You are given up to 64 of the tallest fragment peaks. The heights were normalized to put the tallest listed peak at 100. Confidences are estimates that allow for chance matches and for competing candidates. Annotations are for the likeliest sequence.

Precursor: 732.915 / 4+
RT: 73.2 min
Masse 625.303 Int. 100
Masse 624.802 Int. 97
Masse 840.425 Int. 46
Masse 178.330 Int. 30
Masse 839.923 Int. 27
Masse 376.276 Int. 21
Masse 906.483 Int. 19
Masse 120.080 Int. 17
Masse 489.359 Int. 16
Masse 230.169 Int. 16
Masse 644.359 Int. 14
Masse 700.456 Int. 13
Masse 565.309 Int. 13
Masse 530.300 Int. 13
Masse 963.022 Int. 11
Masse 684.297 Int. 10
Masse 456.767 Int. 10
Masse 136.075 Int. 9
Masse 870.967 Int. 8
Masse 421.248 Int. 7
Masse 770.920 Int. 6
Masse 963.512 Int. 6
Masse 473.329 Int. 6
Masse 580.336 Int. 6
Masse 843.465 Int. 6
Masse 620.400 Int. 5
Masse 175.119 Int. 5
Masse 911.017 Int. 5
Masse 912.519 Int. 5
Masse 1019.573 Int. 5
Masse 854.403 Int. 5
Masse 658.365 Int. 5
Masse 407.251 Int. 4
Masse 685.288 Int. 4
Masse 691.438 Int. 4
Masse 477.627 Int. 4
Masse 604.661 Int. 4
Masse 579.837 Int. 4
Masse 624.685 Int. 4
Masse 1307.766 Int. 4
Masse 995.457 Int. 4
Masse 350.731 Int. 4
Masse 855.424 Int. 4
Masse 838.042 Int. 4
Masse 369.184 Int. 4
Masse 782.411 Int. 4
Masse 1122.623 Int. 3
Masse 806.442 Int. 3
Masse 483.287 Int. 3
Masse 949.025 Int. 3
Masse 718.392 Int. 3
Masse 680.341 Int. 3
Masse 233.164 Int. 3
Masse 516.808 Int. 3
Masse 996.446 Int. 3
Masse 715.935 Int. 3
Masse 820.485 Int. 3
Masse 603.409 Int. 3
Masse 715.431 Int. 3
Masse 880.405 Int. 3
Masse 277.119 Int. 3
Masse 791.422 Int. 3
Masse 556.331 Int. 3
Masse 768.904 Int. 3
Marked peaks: 376.276 y1, 489.359 y2, 620.400 y3, 691.438 y4, 820.485 y5, 658.365 b10^2+, 770.920 b12^2+, 806.442 b13^2+, 870.967 b14^2+, 906.483 b15^2+, 604.661 b15^3+, 963.022 b16^2+, 1019.573 b17^2+, 136.075 Y immonium, 230.169 cleaved tag
Rank 1: IRGQEK(+229.16)GPGYPQAEALLAEAMLK(+229.16) [firm, 99%]
Modifications: a TMT 6/10/11-plex tag on K6 and a TMT 6/10/11-plex tag on K23
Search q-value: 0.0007
Protein match: Endophilin-A1 (SH3GL2, Q99962)
Residues: 77-99

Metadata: The biological source of the sample is Homo sapiens. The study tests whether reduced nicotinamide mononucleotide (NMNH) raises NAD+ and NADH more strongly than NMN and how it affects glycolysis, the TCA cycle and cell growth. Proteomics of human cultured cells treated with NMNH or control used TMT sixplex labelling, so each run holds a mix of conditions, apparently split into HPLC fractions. Recorded for this sample: material: cultured cells. Proteolysis: trypsin. MS/MS on Orbitrap Fusion Lumos, fragmentation by HCD.